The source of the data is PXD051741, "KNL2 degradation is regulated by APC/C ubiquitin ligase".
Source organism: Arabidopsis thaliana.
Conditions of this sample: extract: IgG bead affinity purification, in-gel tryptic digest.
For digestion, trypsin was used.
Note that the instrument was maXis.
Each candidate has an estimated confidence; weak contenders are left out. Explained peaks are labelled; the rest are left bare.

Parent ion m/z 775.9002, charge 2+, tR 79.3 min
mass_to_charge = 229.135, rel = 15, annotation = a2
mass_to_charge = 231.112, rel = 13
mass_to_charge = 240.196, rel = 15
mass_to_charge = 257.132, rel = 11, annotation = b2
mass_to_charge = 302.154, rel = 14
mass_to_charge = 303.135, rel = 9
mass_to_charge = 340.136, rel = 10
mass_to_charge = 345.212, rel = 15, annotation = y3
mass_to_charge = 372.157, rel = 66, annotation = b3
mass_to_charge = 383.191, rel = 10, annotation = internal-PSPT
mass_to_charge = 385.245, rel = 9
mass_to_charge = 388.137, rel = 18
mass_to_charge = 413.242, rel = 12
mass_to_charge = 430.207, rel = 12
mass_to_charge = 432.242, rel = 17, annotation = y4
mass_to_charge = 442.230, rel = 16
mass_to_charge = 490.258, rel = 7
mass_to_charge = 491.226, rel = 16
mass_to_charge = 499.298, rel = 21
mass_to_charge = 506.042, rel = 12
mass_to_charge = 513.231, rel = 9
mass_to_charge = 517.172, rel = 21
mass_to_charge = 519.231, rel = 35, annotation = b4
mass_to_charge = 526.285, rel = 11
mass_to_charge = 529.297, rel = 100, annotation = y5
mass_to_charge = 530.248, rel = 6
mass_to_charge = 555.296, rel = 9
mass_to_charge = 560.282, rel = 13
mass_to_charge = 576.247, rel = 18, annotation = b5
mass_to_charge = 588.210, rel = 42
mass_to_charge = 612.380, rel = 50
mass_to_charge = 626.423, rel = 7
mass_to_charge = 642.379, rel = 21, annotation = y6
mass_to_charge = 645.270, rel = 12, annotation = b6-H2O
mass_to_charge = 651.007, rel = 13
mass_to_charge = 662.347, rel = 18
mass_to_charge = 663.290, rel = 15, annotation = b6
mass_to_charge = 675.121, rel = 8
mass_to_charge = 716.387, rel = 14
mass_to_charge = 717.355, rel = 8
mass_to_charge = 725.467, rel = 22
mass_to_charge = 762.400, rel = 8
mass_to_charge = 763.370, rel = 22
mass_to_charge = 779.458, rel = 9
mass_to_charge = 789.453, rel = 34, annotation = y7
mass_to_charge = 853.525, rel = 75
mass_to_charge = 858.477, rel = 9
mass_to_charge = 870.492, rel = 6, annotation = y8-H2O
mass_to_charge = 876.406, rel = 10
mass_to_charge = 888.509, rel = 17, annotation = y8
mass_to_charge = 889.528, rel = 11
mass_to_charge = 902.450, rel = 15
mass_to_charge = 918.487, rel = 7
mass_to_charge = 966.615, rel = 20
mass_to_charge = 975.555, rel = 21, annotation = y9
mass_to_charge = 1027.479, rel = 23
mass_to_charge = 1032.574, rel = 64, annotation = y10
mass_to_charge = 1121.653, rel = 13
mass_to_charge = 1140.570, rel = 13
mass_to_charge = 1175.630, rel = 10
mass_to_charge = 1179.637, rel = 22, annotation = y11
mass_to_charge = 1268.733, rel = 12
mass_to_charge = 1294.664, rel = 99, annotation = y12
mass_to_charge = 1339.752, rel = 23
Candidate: (+26)-VMDFGSVFLPSPTK
ID confidence: high, 90%
Mass error: +0.5 ppm
Explained intensity: 46%
Bonds covered: 10 of 13
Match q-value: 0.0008
Measured neutral mass: 1549.786 Da
Residues whose order the peaks leave open: V1-M2, P12-K14